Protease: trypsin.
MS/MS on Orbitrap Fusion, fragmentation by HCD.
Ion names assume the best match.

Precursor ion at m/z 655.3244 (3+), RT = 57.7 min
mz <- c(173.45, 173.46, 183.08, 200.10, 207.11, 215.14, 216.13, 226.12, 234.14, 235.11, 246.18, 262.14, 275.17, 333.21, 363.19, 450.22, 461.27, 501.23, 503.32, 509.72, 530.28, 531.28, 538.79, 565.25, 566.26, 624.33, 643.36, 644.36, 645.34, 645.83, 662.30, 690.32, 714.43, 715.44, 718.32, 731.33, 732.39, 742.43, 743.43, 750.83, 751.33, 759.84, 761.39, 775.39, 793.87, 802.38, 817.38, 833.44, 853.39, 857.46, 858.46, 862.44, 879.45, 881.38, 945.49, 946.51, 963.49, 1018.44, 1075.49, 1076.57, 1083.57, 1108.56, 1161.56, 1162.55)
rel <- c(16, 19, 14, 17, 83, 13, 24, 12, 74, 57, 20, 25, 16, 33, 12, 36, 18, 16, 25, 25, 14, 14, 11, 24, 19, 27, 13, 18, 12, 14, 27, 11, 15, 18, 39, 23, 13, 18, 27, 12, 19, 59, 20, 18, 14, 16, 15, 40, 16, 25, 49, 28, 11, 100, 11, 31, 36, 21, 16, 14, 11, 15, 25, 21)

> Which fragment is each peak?
234.14,y2
333.21,y3
503.32,y5
732.39,y7
833.44,y8
946.51,y9
1083.57,y10
718.32,b7
881.38,b8
1018.44,b9
509.72,b9 2+
731.33,b13 2+
759.84,b14 2+
216.13,y2-H2O
215.14,y4-NH3 2+
750.83,b14-H2O 2+
751.33,b14-NH3 2+
690.32,a7
853.39,a8

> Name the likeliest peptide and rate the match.
KGC[Carbamidomethyl]ESGVYHLTNDGIVSK - 0.99

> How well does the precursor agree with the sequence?
Since the calculated m/z is 655.3229, the error works out to +2.3 ppm.

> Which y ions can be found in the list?
y2, y3, y5, y7, y8, y9 and y10.